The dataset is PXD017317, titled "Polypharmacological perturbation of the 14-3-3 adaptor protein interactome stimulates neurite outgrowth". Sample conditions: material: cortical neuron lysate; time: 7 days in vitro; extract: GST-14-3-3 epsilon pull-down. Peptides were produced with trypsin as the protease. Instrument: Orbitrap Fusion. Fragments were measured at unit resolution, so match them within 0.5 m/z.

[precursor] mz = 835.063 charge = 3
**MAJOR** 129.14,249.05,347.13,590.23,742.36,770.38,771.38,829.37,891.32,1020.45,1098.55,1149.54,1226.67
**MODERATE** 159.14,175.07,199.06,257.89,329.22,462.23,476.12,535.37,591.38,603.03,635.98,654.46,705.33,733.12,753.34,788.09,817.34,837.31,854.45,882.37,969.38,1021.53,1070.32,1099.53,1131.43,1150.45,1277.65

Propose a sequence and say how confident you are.
RPQANSVESEQKEEWDKDTAR
Estimated confidence: 0.99
Close rivals: -

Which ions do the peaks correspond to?
ion	m/z
y7	891.32
a1	129.14
y8	1020.45
y9	1149.54
y5	590.23
b10	1098.55
b13 2+	742.36
y3	347.13
b11	1226.67
precursor-H2O 3+	829.37
b6	654.46
b9 or y16 2+	969.38
y10	1277.65
y1	175.07
b8	882.37
b7	753.34
y5 isotope	591.38
Imm-W	159.14
y4	462.23
b10 isotope	1099.53
y6	705.33
b18-H2O 2+ or b18-NH3 2+	1070.32
y9 isotope	1150.45
b9-H2O 2+	476.12
a8	854.45

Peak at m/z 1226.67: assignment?
m/z 1226.67, ion b11, the first 11 residues (RPQANSVESEQ), charge 1+.

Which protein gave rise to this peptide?
Serine/threonine-protein kinase MARK1 (Mark1, O08678), residues 439 to 459.